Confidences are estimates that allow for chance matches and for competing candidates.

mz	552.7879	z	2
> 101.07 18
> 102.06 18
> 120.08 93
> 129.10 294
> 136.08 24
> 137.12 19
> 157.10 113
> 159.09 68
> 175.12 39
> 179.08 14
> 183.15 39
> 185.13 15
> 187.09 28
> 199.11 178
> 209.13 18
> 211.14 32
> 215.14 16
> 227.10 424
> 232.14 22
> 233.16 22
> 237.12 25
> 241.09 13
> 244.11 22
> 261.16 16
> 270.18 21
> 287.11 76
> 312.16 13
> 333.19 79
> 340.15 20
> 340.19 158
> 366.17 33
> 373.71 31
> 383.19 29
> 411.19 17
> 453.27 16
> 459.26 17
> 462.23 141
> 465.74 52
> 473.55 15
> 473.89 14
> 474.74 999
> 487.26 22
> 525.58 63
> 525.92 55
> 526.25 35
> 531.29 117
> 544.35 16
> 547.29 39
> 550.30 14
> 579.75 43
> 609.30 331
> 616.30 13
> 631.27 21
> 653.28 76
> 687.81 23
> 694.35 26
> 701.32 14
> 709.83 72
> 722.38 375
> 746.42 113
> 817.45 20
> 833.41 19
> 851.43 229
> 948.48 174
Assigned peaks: 175.12 (y1 +R), 232.14 (y2 +G), 333.19 (y3 +T), 462.23 (y4 +E), 609.30 (y5 +F), 722.38 (y6 +L), 851.43 (y7 +E), 948.48 (y8 +P), 474.74 (y8^2+), 157.10 (b1 +[Carbamyl]-L), 383.19 (b3 +PE), 833.41 (y7-18), 465.74 (y8-18^2+), 129.10 (a1), 199.11 (int(PE-28)), 227.10 (int(PE)), 233.16 (int(LF-28)), 261.16 (int(LF)), 340.19 (int(PEL)), 487.26 (int(PELF)), 616.30 (int(PELFE)), 102.06 (E immonium), 120.08 (F immonium)
First choice: [Carbamyl]-LPELFETGR
Reliability: 0.99
Elemental formula: C49H77N13O16
Theoretical neutral mass: 1103.5611 Da
Precursor mass error: +0.1 ppm
Backbone bonds with an ion: 8 of 8
Neutral mass: 1103.561 Da

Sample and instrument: The sample under study is from Homo sapiens. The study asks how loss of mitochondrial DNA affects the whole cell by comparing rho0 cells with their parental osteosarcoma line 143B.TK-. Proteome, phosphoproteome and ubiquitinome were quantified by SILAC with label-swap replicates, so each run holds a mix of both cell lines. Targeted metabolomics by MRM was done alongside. Sample details: material: cells; strain: 143B.TK- and its rho0 derivative (mixed); method: SILAC labelling, Q Exactive; silac mix: rho0 cells versus parental 143B.TK- cells. The proteins were cleaved with trypsin. Fragmented using HCD.